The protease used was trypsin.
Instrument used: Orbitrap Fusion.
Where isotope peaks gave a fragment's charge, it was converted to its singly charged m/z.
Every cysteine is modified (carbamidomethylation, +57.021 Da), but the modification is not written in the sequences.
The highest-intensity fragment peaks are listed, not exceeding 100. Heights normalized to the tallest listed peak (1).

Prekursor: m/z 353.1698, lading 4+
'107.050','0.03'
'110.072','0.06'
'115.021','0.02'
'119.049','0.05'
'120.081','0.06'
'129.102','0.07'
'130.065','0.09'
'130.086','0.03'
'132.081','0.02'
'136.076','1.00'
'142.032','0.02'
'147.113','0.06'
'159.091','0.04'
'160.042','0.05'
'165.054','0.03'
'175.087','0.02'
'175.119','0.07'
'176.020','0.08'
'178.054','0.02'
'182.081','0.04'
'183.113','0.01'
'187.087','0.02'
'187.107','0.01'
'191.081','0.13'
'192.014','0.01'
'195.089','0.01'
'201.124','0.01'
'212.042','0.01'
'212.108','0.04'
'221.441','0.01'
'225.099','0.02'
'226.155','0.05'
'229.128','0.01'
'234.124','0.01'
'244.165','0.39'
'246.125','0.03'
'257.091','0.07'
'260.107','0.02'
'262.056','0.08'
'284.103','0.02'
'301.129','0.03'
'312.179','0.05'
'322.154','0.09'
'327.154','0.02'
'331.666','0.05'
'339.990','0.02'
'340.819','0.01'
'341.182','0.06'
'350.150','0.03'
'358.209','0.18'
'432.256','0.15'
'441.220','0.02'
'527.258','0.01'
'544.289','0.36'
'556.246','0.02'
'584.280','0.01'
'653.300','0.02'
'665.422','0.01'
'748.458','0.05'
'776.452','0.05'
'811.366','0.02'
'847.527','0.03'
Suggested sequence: LNFSHGTPDEHR
Posterior probability: 90%
Also possible: n/a
PTMs: none; Molecular formula: C60H88N20O20; Monoisotopic mass: 1408.6484 Da; Mass error: +1.2 ppm; Bond coverage: 6 of 11; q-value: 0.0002; Observed mass: 1408.650 Da; Order taken from the database: L1-H5, G6-T7
Annotation: 110.072 imm H, 120.081 imm F, 175.119 y1+, 212.108 y3-H2O++, 312.179 y2+, 327.154 y5++, 441.220 y3+, 556.246 y4+, 653.300 y5+, 811.366 y7+